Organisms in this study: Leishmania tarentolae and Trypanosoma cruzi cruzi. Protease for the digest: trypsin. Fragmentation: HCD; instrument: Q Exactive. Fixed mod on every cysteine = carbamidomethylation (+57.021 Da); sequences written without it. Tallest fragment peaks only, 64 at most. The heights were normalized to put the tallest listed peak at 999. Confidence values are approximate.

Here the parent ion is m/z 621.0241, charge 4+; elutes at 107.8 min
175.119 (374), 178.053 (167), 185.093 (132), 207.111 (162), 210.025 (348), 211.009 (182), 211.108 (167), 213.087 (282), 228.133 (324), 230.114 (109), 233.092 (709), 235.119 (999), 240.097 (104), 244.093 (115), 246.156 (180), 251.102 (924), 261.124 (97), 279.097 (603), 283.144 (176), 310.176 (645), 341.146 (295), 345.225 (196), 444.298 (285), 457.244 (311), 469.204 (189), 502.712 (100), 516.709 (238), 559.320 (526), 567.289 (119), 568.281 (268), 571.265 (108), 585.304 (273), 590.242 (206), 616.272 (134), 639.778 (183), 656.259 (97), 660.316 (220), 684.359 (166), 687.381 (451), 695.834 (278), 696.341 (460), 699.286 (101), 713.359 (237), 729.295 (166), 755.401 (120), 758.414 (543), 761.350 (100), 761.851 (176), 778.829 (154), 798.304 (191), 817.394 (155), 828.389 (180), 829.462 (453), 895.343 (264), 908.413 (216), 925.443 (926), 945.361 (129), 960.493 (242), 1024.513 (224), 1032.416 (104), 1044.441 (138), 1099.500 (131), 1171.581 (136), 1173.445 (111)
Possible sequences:
1. YDPHWECNAHFVPDQQFYK | very high, 99%
Mods: only the fixed ones
Elemental formula: C115H149N29O32S
Calculated monoisotopic mass: 2480.0644 Da
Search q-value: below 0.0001
Protein: Uncharacterized protein (LtaPh_3307201, A0A640KRR6)
Species: Leishmania tarentolae
Neutral mass: 2480.067 Da
Order not shown by the fragments: Y1-D2, P3-W5, E6-A9, Y18-K19
Fragment ions: 925.443 -> y7+, 251.102 -> a2+, 310.176 -> y2+, 279.097 -> b2+, 696.341 -> y5-NH3+, 457.244 -> y3+, 341.146 -> b5-H2O++, 585.304 -> y4+, 568.281 -> y4-NH3+, 713.359 -> y5+, 1024.513 -> y8+, 908.413 -> y7-NH3+, 590.242 -> b14+++, 469.204 -> internal PDQQ, 828.389 -> y6+, 729.295 -> b11++, 778.829 -> b12++, 1171.581 -> y9+, 616.272 -> internal PDQQF, 567.289 -> y4-H2O+, 1173.445 -> b9+, 699.286 -> b5+